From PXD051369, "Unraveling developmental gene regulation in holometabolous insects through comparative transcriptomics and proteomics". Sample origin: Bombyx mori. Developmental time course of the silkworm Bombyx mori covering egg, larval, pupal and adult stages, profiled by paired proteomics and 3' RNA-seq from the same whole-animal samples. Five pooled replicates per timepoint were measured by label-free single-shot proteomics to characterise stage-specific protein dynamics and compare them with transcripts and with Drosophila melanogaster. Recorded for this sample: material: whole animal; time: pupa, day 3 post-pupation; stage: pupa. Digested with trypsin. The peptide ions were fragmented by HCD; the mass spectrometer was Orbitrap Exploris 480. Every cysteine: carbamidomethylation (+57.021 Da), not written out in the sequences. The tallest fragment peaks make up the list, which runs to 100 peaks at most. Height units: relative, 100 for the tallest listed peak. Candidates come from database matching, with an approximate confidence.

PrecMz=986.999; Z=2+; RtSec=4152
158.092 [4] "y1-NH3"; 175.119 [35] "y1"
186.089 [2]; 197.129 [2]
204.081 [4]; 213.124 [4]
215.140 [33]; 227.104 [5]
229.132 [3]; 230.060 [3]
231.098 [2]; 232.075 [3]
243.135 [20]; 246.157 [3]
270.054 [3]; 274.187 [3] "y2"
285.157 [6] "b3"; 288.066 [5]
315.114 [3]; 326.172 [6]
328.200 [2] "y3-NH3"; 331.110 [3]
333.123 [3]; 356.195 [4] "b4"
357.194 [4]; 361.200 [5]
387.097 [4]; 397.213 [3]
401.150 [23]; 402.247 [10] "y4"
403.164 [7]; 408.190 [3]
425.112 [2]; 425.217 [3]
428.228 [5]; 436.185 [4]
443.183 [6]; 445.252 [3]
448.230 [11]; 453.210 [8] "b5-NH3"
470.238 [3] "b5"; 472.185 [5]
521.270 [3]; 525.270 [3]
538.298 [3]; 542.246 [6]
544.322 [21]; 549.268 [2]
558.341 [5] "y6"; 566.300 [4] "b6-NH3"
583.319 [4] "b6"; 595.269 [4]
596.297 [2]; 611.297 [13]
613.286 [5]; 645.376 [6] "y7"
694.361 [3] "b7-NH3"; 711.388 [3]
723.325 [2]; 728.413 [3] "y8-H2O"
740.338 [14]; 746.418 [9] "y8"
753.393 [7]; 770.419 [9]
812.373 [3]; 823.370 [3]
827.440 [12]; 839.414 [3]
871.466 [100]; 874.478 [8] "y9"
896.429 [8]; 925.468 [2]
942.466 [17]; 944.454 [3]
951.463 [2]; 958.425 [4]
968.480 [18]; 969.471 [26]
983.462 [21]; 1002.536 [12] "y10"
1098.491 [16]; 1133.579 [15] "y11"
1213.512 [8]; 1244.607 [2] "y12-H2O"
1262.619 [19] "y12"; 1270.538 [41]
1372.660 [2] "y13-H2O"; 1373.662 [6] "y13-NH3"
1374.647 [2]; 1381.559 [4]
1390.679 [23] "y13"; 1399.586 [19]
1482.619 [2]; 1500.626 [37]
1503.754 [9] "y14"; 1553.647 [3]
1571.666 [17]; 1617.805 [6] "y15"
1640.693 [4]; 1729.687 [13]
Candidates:
- LGNANLQEMQQTSGVGAVR: very high, 99%
Modifications: none | Chemical formula: C80H137N27O29S | Share of listed intensity explained: 24% | Bonds covered: 14 of 18 | Taxon: Bombyx mori | Residues the ladder does not order: L1-N3, G14-V15, G16-A17